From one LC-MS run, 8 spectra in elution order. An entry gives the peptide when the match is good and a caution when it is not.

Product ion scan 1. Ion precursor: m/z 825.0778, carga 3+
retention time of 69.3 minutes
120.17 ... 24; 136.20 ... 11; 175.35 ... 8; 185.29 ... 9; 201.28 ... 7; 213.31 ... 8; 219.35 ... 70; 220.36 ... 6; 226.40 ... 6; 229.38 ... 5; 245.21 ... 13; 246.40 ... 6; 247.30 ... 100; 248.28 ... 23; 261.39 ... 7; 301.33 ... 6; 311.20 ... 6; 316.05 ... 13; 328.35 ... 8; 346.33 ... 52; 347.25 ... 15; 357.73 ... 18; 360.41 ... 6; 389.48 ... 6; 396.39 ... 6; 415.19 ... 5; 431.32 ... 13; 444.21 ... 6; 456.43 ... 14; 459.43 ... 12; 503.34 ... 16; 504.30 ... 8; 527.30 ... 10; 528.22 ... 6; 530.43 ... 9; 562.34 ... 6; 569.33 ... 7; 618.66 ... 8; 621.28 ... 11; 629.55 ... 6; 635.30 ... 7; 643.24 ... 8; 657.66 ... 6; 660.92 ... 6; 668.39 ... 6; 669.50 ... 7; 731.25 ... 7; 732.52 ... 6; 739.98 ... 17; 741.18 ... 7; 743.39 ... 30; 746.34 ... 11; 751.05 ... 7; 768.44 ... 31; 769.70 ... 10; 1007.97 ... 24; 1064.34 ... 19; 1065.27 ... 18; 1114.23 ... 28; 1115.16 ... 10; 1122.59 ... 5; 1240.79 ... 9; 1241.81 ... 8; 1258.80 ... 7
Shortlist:
* VFVLDEADVMIATQ[Deamidated]GHQDQSIR (more likely than not)
* VFVLDEADVMIATQGHQDQSIR at M+1 (less likely)
* VFVLDEADVMIATQGHQ[Deamidated]DQSIR (less likely)
Assignments, taking the likeliest candidate: imm F = 120.17 | y1 = 175.35 | a2 = 219.35 | b2 = 247.30 | b3-H2O = 328.35 | b3 = 346.33 | b4 = 459.43 | y4 = 503.34 | y11²⁺ = 621.28 | y13²⁺ or y20³⁺ = 743.39 | y6 = 746.34 | y18²⁺ = 1007.97 | y20²⁺ = 1114.23

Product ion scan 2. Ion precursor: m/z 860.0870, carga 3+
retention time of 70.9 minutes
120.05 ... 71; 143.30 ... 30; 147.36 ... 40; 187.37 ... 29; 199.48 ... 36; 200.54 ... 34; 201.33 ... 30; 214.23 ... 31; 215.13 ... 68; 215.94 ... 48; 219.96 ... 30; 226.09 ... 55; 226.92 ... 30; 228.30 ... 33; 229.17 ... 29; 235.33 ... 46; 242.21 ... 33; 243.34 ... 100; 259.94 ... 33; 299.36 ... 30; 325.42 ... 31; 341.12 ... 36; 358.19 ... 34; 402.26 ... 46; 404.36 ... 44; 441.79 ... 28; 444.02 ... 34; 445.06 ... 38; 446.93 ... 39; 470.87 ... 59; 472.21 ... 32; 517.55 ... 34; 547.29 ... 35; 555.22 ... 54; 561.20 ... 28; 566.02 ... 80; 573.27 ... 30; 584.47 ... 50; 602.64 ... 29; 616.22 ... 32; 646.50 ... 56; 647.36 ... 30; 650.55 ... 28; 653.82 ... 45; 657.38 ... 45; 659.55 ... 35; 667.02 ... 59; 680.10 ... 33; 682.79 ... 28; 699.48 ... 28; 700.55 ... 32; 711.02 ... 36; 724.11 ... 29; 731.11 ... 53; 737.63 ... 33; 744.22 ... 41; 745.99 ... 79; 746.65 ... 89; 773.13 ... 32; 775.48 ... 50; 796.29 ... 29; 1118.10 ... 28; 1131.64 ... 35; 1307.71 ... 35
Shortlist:
* IEDSQPHIPLIDDTDLEEDAALK at M+1 (about even)
* IEDSQ[Deamidated]PHIPLIDDTDLEEDAALK (less likely)
Assignments, taking the likeliest candidate: y1 = 147.36 | a2 = 215.13 | y2-H2O = 242.21 | b2 = 243.34 | b3 = 358.19 | y4 = 402.26 | b7²⁺ = 404.36 | y8²⁺ or b4 = 445.06 | y5 = 517.55 | b10²⁺ = 566.02 | b5 = 573.27 | y6 = 646.50 | y6 iso1 = 647.36 | b12²⁺ = 680.10 | b13²⁺ = 737.63 | y7 = 775.48

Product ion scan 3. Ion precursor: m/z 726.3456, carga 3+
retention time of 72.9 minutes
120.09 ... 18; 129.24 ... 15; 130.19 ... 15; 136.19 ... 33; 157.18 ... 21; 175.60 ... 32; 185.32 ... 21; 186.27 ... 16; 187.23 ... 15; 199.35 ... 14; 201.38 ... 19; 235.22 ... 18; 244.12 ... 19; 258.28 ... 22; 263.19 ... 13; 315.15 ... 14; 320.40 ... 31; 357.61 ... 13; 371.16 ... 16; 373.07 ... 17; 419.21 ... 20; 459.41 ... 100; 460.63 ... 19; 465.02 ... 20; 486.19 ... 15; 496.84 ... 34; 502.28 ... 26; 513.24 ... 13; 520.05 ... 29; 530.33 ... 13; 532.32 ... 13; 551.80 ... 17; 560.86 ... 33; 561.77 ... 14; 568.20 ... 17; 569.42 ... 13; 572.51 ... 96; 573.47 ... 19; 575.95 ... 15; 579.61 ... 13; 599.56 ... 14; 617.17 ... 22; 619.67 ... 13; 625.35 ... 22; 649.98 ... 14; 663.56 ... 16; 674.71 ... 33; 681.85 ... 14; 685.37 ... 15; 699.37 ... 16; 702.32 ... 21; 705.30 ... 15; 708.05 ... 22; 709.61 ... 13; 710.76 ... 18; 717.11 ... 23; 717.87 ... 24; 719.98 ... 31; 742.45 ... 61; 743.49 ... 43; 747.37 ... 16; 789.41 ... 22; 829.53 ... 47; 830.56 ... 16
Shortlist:
* ENEM[Oxidation]DENLEQVSGIIGNLR at M+1 (highly likely)
Matched intensity: 41%
Assignments: y1-H2O = 157.18 | b2 = 244.12 | b3 = 373.07 | y4 = 459.41 | y9²⁺ = 465.02 | b4-H2O = 502.28 | b4 or y10-H2O²⁺ = 520.05 | b9²⁺ = 560.86 | y5 = 572.51 | y5 iso1 = 573.47 | b5-H2O = 617.17 | y12²⁺ = 649.98 | b11²⁺ = 674.71 | y6 = 685.37 | b12²⁺ = 717.87 | y7 = 742.45 | y8 = 829.53 | y8 iso1 = 830.56

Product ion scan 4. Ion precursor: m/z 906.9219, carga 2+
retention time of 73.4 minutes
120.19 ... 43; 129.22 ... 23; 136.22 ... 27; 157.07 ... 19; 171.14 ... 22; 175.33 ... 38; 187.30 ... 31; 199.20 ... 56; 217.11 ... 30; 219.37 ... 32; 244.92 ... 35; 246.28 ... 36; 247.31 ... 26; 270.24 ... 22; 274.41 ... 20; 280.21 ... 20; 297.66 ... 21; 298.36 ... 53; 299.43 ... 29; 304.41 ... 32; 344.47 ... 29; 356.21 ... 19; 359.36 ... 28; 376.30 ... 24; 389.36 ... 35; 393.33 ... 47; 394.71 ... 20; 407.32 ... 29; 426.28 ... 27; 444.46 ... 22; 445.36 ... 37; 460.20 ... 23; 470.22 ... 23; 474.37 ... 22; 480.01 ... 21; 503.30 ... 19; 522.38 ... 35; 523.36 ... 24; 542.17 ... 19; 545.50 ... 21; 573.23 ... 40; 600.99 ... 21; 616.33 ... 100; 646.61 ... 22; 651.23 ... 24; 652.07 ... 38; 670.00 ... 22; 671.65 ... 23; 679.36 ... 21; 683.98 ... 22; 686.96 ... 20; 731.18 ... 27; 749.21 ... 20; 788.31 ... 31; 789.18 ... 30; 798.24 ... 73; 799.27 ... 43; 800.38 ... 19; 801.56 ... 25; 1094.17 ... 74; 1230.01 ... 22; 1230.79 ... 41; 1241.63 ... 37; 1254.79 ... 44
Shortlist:
* ESVQDEN[Deamidated]LVFEEFAR (highly likely)
* ESVQDENLVFEEFAR at M+1 (less likely)
Matched intensity: 32%
Assignments, taking the likeliest candidate: imm F = 120.19 | y1-H2O = 157.07 | y1 = 175.33 | b2-H2O = 199.20 | b2 = 217.11 | y2 = 246.28 | b3-H2O = 298.36 | y3-NH3 = 376.30 | y3 = 393.33 | b4-H2O = 426.28 | b4 = 444.46 | y4 = 522.38 | b5-NH3 = 542.17 | y5 = 651.23 | y6 = 798.24 | y6 iso1 = 799.27 | y10 = 1254.79

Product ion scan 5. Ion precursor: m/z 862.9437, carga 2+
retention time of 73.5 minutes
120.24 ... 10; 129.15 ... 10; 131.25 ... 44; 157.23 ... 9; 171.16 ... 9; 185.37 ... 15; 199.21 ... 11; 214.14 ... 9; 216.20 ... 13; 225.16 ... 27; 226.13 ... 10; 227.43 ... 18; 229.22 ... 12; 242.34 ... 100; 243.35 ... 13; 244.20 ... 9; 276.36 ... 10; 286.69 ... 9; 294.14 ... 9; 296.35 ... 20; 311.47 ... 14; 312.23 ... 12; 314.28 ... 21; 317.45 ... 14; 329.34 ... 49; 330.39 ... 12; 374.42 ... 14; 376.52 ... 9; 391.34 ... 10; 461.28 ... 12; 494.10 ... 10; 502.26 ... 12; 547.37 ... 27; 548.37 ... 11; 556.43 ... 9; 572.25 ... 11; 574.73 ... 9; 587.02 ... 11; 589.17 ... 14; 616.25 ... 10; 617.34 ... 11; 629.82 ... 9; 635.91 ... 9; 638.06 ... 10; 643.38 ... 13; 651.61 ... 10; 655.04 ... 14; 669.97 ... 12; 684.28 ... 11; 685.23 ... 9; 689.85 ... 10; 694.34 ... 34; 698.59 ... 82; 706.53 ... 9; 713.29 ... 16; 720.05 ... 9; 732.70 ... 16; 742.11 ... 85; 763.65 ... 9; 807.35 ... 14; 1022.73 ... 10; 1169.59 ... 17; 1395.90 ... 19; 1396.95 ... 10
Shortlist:
* LQSPEFQSLFTEGLK at M+1 (more likely than not)
* LQ[Deamidated]SPEFQSLFTEGLK (less likely)
Assignments, taking the likeliest candidate: imm F = 120.24 | y1-H2O = 129.15 | a2 = 214.14 | b2-NH3 = 225.16 | b2 = 242.34 | y3 = 317.45 | b3 = 329.34 | y5 = 547.37 | y5 iso1 = 548.37 | y6 = 694.34 | y12²⁺ = 698.59 | y13²⁺ = 742.11 | y7 = 807.35 | y9 = 1022.73 | y10 = 1169.59 | y12 = 1395.90 | y12 iso1 = 1396.95

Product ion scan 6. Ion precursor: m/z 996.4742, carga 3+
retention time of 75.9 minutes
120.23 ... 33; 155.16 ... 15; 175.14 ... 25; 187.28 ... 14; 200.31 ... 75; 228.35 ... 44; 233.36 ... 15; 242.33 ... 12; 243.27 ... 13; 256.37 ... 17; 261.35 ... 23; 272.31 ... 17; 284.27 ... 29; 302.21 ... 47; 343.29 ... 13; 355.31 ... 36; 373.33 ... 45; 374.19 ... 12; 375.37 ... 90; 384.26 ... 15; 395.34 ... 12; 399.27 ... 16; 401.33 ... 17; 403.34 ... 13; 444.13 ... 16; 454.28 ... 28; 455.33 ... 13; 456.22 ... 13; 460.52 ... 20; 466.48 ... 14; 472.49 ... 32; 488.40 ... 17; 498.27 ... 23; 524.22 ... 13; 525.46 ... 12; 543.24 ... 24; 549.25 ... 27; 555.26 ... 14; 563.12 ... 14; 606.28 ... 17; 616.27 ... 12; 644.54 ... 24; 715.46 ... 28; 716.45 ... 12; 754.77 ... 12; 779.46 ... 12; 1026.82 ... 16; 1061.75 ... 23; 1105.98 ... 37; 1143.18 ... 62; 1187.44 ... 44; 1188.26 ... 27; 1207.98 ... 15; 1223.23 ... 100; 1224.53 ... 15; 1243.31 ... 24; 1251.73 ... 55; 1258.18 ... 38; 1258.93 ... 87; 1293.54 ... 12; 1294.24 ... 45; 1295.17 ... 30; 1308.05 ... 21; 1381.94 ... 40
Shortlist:
* EGDVAAC[Carbamidomethyl]YAN[Deamidated]PSLAHEELGWTAALGLDR (about even)
* EGDVAAC[Carbamidomethyl]YANPSLAHEELGWTAALGLDR at M+1 (less likely)
Assignments, taking the likeliest candidate: y1 = 175.14 | b2 = 187.28 | b6²⁺ or y2-H2O = 272.31 | b3 = 302.21 | b4 = 401.33 | y3 = 403.34 | b5-H2O = 454.28 | b5 = 472.49 | b6 = 543.24 | y6 = 644.54 | y7 = 715.46 | y7 iso1 = 716.45 | b15²⁺ = 779.46 | y20²⁺ = 1061.75 | y21²⁺ = 1143.18 | b23²⁺ = 1207.98 | y22²⁺ = 1223.23 | y23²⁺ = 1258.93 | b25²⁺ = 1293.54 | y24²⁺ = 1294.24

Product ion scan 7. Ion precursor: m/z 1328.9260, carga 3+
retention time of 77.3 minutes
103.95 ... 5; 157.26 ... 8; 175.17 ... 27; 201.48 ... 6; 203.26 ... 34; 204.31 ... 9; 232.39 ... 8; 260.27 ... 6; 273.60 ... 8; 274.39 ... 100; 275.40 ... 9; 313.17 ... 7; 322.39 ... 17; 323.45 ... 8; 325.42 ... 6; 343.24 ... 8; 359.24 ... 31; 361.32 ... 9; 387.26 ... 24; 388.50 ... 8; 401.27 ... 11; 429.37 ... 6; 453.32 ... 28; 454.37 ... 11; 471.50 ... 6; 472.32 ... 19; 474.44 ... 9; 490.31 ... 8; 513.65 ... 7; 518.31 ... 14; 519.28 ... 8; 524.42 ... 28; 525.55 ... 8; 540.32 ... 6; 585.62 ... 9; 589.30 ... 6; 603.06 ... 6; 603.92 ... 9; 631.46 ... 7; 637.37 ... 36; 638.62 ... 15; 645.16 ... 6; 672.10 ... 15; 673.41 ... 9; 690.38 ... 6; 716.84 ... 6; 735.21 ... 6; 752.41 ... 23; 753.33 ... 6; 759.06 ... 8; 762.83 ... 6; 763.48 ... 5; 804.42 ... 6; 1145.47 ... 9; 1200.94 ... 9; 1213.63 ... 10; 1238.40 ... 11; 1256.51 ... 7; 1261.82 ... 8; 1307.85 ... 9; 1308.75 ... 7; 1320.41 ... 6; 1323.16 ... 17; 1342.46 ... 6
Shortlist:
* MAAISESNIN[Deamidated]LC[Carbamidomethyl]GSHC[Carbamidomethyl]GVSIGEDGPSQM[Oxidation]ALEDLAMFR (less likely)
Assignments: y1-H2O = 157.26 | y1 = 175.17 | b2 = 203.26 | b3 = 274.39 | y2 = 322.39 | a4 = 359.24 | b4 = 387.26 | y3 = 453.32 | y3 iso1 = 454.37 | b5 = 474.44 | y4 = 524.42 | y4 iso1 = 525.55 | y5 = 637.37 | b7 = 690.38 | y6 = 752.41 | y6 iso1 = 753.33 | y13²⁺ = 762.83 | b8 = 804.42 | b11 or b22²⁺ = 1145.47 | y35³⁺ = 1261.82

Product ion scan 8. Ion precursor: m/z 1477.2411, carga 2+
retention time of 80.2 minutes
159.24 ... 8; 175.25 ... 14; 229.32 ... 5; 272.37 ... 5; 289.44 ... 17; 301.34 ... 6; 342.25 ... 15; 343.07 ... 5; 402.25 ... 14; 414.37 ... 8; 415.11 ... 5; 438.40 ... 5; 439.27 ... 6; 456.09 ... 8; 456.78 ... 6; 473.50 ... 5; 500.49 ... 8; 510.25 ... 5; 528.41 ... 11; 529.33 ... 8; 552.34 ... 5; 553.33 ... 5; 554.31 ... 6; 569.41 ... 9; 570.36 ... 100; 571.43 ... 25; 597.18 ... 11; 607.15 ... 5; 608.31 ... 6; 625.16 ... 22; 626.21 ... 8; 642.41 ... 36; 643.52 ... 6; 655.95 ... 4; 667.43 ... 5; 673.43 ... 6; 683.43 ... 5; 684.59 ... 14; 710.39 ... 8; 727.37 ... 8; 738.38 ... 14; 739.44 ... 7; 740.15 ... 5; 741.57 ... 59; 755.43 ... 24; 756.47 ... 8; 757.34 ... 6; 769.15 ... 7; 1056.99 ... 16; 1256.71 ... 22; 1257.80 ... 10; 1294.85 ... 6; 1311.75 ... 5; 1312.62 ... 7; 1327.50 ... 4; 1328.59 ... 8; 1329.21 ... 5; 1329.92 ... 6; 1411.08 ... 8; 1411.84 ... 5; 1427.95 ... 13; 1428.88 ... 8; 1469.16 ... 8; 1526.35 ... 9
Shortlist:
* LDLWNLNNDTEVPTASISVEGNPALNR at M+1 (highly likely)
Matched intensity: 65%
Assignments: imm W = 159.24 | y1 = 175.25 | b2 = 229.32 | y2-NH3 = 272.37 | y2 = 289.44 | b3 = 342.25 | y3 = 402.25 | y4 = 473.50 | a4 = 500.49 | b4-H2O = 510.25 | b4 = 528.41 | y5-H2O = 552.34 | y5 = 570.36 | y5 iso1 = 571.43 | b5 = 642.41 | b5 iso1 = 643.52 | y6-NH3 = 667.43 | y6 = 684.59 | b6-NH3 = 738.38 | b6-NH3 iso1 = 739.44 | y7 = 741.57 | b6 = 755.43 | b6 iso1 = 756.47 | y12 = 1256.71 | y12 iso1 = 1257.80 | b11-NH3 = 1311.75 | b11 = 1328.59 | b12 = 1427.95

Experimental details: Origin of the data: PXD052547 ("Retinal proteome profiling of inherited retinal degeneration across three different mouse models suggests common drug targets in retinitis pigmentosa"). The origin of the sample is Mus musculus. The study profiles the retinal proteome of three inherited retinal degeneration mouse models (rd10, RhoP23H/WT and Rpe65 knockout) against age- and sex-matched wild-type mice to find shared disease pathways and drug targets in retinitis pigmentosa. Cohorts were raised at two institutions and measured in three facilities with data-dependent or data-independent acquisition. The runs here are P23H heterozygous retinas from one data-dependent acquisition cohort. Recorded for this sample: material: retina; genotype: RhoP23H/WT heterozygous; health: retinitis pigmentosa model (autosomal dominant). Protease used: trypsin. Instrument = Orbitrap Fusion Lumos; fragmentation = HCD. Fragment m/z values are accurate only to about 0.5.